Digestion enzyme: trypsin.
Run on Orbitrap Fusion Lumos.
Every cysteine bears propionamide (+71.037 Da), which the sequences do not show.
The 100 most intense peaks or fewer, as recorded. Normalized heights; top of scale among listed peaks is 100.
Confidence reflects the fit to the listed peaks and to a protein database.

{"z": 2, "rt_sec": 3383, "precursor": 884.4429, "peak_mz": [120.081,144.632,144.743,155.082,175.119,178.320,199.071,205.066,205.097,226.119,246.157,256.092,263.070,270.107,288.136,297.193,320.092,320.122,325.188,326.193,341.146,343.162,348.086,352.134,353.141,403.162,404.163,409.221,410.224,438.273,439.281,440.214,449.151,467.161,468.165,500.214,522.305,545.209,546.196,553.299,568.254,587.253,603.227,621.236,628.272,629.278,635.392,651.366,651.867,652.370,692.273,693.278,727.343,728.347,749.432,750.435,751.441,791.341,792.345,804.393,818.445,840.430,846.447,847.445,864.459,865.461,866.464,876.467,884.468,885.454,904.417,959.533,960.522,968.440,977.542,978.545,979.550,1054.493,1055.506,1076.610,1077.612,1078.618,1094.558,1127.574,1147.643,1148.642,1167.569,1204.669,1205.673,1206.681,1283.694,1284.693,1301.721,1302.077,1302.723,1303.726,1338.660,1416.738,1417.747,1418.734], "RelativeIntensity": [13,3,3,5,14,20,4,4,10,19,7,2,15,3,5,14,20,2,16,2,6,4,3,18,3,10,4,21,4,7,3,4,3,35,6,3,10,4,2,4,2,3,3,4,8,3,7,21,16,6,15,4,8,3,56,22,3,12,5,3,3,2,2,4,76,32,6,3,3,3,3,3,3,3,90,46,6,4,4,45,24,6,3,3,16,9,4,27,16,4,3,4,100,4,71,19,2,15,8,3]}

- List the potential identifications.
  1) FGM[Oxidation]DPGAVLDNIIYAR (very strong)

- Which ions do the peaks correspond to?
  120.081 immonium F, 155.082 PG internal, 175.119 y1, 205.066 GM[Oxidation] internal, 205.097 b2, 226.119 PGA internal, 246.157 y2, 263.070 M[Oxidation]D internal, 270.107 DPG internal, 288.136 b3-CH4SO, 320.092 GM[Oxidation]D internal, 325.188 PGAV internal, 326.193 PGAV internal M+1, 341.146 DPGA internal, 343.162 LDN internal, 352.134 b3, 403.162 b4-CH4SO, 404.163 b4-CH4SO M+1, 409.221 y3, 410.224 y3 M+1, 438.273 PGAVL internal, 439.281 PGAVL internal M+1, 449.151 b4-H2O, 467.161 b4, 468.165 b4 M+1, 500.214 b5-CH4SO, 522.305 y4, 553.299 PGAVLD internal, 603.227 b6-H2O, 621.236 b6, 628.272 b7-CH4SO, 629.278 b7-CH4SO M+1, 635.392 y5, 651.366 y12²⁺, 651.867 y12²⁺ M+1, 652.370 y12²⁺ M+2, 692.273 b7, 693.278 b7 M+1, 727.343 b8-CH4SO, 728.347 b8-CH4SO M+1, 749.432 y6, 750.435 y6 M+1, 751.441 y6 M+2, 791.341 b8, 792.345 b8 M+1, 840.430 b9-CH4SO, 846.447 y7-H2O, 864.459 y7, 865.461 y7 M+1, 866.464 y7 M+2, 959.533 y8-H2O, 960.522 y8-NH3, 977.542 y8, 978.545 y8 M+1, 979.550 y8 M+2, 1076.610 y9, 1077.612 y9 M+1, 1078.618 y9 M+2, 1147.643 y10, 1148.642 y10 M+1, 1204.669 y11, 1205.673 y11 M+1, 1206.681 y11 M+2, 1284.693 y12-NH3, 1301.721 y12, 1302.723 y12 M+1, 1303.726 y12 M+2

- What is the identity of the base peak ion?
  m/z 1301.721 represents y12, namely the last 12 residues (PGAVLDNIIYAR), charge 1+.

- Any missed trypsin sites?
  Zero.